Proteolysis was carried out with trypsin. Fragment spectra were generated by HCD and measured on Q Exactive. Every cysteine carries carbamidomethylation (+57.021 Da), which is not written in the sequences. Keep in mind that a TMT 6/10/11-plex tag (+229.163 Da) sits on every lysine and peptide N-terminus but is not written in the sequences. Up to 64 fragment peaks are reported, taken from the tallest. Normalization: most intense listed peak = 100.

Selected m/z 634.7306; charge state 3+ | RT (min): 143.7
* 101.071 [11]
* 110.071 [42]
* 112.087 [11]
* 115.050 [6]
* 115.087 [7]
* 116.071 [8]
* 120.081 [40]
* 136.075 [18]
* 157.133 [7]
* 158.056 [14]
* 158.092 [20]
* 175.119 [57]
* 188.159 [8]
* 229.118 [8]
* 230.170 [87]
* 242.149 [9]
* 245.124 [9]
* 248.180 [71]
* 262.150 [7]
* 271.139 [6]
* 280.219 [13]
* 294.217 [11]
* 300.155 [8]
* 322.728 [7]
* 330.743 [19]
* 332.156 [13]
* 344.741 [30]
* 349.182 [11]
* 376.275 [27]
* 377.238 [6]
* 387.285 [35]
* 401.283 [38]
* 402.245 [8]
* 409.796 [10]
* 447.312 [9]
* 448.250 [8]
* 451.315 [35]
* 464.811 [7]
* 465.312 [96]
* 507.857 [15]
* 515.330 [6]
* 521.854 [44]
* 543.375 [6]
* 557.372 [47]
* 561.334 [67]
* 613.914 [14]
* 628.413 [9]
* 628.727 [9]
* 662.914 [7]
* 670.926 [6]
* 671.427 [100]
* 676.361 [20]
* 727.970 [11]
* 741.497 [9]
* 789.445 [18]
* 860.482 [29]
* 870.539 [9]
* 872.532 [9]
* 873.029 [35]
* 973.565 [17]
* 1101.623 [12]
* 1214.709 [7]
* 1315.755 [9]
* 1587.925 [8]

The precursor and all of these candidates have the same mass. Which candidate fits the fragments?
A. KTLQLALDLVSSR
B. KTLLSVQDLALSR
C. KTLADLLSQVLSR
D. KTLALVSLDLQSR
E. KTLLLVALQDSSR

Selected: A, KTLQLALDLVSSR.

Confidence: secure, 99%
Fragment matches: y1 at 175.119, y2 at 262.150, y3 at 349.182, y4 at 448.250, y5 at 561.334, y6 at 676.361, y7 at 789.445, y8 at 860.482, y9 at 973.565, y10 at 1101.623, y11 at 1214.709, y12 at 1315.755, b1^2+ at 294.217, b2^2+ at 344.741, b3^2+ at 401.283, b4^2+ at 465.312, b5^2+ at 521.854, b6^2+ at 557.372, b7^2+ at 613.914, b8^2+ at 671.427, b9^2+ at 727.970, y1-NH3 at 158.092, y2-NH3 at 245.124, y3-NH3 at 332.156, b8-NH3^2+ at 662.914, p-H2O^3+ at 628.727, internal LD at 229.118, internal LQ at 242.149, internal ALD at 300.155, imm. Q at 101.071, imm. R-NH3 at 112.087, whole tag at 230.170